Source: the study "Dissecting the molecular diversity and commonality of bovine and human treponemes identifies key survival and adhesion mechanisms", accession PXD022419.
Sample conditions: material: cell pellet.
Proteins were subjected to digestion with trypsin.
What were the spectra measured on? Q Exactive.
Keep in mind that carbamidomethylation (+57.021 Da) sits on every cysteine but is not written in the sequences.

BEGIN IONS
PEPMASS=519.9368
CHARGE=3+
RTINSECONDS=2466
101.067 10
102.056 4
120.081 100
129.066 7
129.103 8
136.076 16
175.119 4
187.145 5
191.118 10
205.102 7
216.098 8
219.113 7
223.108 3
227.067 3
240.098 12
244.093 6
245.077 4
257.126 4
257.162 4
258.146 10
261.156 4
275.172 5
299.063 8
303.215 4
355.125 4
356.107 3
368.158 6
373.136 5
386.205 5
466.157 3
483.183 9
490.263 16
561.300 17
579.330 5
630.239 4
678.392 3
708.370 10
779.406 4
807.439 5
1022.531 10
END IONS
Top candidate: ASYTLSQEVFEKR
Posterior probability: 99%
Other candidates: nothing close
Modified residues: none | Chemical formula: C69H108N18O23 | Calculated mass: 1556.7835 Da | Precursor error: +3.3 ppm | Intensity explained: 47% | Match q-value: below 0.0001 | Source protein: HTH cro/C1-type domain-containing protein (HMPREF9195_02266, A0AA87TE20) | Order not fixed by the main ion series: A1-L5, S6-Q7, F10-E11
Assigned peaks: {"imm(E)": 102.056, "imm(F)": 120.081, "imm(Y)": 136.076, "y1": 175.119, "internal-SQ": 216.098, "internal-EK": 258.146, "y2": 303.215, "y4": 579.330, "y5": 678.392, "y6": 807.439, "y8": 1022.531}
Looks chimeric with: EQQDEFAFASQQK [z=3] - y2 275.172, y4 490.263, y5 561.300, b5 630.239, y6 708.370, y7 779.406